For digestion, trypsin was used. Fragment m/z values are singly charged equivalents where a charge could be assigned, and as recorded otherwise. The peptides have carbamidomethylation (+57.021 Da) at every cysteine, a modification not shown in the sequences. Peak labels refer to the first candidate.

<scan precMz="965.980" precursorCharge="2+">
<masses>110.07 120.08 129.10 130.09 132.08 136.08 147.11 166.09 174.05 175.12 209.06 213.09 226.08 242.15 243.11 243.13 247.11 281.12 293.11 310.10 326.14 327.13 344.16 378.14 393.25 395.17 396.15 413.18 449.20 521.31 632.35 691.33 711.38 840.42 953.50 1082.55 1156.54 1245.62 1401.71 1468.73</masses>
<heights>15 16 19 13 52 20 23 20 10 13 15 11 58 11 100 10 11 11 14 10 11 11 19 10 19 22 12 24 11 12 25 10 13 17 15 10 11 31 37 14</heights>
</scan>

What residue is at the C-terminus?
K, that is, lysine.

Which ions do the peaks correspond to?
| m/z | ion |
|---|---|
| 147.11 | y1 +K |
| 393.25 | y3 +FV |
| 521.31 | y4 +Q |
| 711.38 | y5 +W[Trp->Kynurenin] |
| 840.42 | y6 +E |
| 953.50 | y7 +L |
| 1082.55 | y8 +E |
| 1245.62 | y9 +Y |
| 1401.71 | y11 +GV |
| 243.11 | b2 +NQ |
| 344.16 | b3 +T |
| 129.10 | y1-18 |
| 130.09 | y1-17 |
| 226.08 | b2-17 |
| 326.14 | b3-18 |
| 327.13 | b3-17 |
| 413.18 | b4-18 |
| 243.13 | EL internal |
| 293.11 | YE internal |
| 449.20 | GVYE internal |
| 120.08 | Imm-F |
| 136.08 | Imm-Y |

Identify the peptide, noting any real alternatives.
NQTSVGVYELEW[Trp->Kynurenin]QFVK - probable, 90%

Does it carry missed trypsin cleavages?
No, none.